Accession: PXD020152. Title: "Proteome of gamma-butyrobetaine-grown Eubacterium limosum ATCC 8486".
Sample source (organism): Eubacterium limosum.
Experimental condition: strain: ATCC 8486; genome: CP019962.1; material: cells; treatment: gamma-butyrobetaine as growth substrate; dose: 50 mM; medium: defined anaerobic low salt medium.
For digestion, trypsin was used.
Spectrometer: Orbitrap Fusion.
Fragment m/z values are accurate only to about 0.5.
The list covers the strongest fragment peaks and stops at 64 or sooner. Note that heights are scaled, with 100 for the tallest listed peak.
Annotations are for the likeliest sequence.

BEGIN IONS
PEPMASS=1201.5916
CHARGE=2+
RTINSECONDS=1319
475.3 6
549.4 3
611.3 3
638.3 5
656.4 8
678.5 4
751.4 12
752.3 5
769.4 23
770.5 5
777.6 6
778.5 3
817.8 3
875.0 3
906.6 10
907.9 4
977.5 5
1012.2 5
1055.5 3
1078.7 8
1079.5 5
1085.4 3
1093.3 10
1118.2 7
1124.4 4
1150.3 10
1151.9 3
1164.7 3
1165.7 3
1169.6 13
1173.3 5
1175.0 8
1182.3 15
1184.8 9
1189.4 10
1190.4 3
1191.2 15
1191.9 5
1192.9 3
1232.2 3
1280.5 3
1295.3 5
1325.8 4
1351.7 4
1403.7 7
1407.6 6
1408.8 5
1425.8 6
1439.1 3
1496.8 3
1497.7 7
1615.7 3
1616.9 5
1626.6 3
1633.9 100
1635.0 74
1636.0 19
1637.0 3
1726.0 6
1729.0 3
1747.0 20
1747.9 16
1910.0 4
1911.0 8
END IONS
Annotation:
549.4  y5
678.5  y6
777.6  y7
906.6  y8
977.5  y9
1078.7  y10
1191.9  y11
1633.9  y15
1747.0  y16
1910.0  y17
1012.2  y18++
656.4  b5
769.4  b6
1425.8  b12
1496.8  b13
1616.9  y15-NH3
1729.0  y16-H2O
475.3  b4-H2O
638.3  b5-H2O
751.4  b6-H2O
752.3  b6-H2O isotope
770.5  b6 isotope
778.5  y7 isotope
1079.5  y10 isotope
1192.9  y11 isotope
1635.0  y15 isotope
1747.9  y16 isotope
Top hit: DYTLYLPTDELTAEVEAFVGR (confidence 99%)
Error: -0.1 ppm; Cleavages seen: 11 of 20; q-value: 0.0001; Order not shown by the fragments: D1-T3, P7-E10, A17-R21